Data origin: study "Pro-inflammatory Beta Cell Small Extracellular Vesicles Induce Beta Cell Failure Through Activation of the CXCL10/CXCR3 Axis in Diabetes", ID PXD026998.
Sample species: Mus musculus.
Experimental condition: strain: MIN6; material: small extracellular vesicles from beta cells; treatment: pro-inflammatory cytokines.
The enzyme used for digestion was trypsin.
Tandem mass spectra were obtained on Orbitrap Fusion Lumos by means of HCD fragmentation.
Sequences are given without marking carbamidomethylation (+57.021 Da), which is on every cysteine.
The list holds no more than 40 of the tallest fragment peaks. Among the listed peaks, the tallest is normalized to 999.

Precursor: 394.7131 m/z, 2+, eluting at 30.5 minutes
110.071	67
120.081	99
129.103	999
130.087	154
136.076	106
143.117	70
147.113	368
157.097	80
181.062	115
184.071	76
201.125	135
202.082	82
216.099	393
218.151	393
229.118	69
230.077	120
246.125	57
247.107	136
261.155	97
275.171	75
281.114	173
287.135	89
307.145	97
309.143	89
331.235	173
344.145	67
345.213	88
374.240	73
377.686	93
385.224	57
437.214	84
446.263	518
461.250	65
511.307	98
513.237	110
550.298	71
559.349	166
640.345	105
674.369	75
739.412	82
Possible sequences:
1. NDIDIAK	75%
2. NDIDLAK	20%
Neutral mass: 787.412 Da
Marked peaks, assuming the first:
ion	m/z
y1-H2O	129.103
y4	446.263
y2	218.151
y1	147.113
y3	331.235
y5	559.349
y1-NH3	130.087
y2-NH3	201.125
b2	230.077
a2	202.082
y6	674.369
internal DID	344.145